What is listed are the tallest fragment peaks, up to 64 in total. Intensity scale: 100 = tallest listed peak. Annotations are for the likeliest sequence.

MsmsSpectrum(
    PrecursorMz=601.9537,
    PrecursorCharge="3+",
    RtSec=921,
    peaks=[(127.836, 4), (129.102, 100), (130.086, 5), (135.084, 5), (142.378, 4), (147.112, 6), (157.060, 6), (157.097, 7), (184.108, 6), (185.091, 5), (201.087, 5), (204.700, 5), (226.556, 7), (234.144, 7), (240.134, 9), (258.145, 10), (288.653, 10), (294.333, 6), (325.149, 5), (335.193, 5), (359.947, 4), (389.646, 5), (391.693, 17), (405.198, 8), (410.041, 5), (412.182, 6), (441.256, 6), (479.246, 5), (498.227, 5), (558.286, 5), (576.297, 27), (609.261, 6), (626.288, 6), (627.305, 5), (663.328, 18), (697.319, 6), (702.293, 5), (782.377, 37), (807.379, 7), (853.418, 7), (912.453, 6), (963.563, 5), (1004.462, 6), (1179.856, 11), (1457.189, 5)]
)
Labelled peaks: {"147.112": "y_1 +K", "234.144": "y_2 +S", "335.193": "y_3 +T", "479.246": "y_5 +SG", "576.297": "y_6 +P", "288.653": "y_6^2", "663.328": "y_7 +S", "807.379": "y_9 +GS", "157.097": "b_1 +(cam)-V", "441.256": "b_3 +QR", "782.377": "b_6 +PED", "391.693": "b_6^2", "853.418": "b_7 +A", "130.086": "y_1-NH3", "558.286": "y_6-H2O", "1004.462": "y_12-H2O", "129.102": "a_1", "185.091": "SP internal", "498.227": "RPED internal"}
Candidate: (cam)-VQRPEDASGGSSPSGTSK
Match probability: 0.90
Elemental formula: C71H118N24O31; Calculated mass: 1802.8395 Da; Precursor error: -0.1 ppm; Matched intensity: 65%; Cleavages seen: 11 of 17; Measured neutral mass: 1802.839 Da; Residues the ladder does not order: Q2-R3, P4-D6, S8-G9, G10-S11, S14-G15

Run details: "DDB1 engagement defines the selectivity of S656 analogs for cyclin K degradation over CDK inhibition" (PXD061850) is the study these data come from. Sample organism: Homo sapiens. The study characterises S656, a molecular glue degrader that drives CRL4-dependent degradation of cyclin K, found in a phenotypic screen of primary acute myeloid leukemia specimens. Whole-proteome mass spectrometry compared OCI-AML5 cells treated for 5 hours with 8 µM S656 or DMSO vehicle in biological triplicate. Experimental condition: strain: OCI-AML5; material: cells. The peptides result from digestion with trypsin. Instrument = Q Exactive HF; fragmentation = HCD.